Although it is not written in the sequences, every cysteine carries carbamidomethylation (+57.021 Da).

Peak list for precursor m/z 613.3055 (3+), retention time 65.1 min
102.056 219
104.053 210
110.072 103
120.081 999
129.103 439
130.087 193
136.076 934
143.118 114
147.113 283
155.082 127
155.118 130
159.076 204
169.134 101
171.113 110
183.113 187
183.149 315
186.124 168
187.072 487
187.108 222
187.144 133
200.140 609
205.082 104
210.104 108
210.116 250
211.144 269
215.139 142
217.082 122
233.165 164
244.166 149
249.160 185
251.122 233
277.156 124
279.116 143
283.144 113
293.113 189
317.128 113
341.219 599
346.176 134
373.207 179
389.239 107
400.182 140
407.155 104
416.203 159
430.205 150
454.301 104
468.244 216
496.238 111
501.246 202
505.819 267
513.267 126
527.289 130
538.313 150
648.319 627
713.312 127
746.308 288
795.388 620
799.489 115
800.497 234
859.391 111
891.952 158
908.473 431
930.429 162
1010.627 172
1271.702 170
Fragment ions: immonium F (120.081) | y6 (648.319) | y7 (795.388) | y1-H2O (129.103) | y8 (908.473) | b6 (746.308) | y1 (147.113) | immonium E (102.056) | y1-NH3 (130.087) | b8 (930.429) | b3 (430.205) | b7 (859.391) | y3 (389.239) | internal FGSD (407.155)
ID: DWKDSNLALFGSDLEK [0.50]; alternatively DWKDSNLALFGSDIEK [0.50]
Precursor neutral mass: 1836.895 Da

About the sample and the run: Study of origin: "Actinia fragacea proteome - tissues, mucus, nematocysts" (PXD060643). The specimen is from Actinia fragacea. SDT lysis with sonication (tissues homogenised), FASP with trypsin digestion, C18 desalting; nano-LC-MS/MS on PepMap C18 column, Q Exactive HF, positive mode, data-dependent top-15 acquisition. Sample details: extract: SDT buffer protein extract, trypsin digest. Digestion of the proteins employed trypsin. Fragmentation by HCD; spectra measured on Q Exactive HF.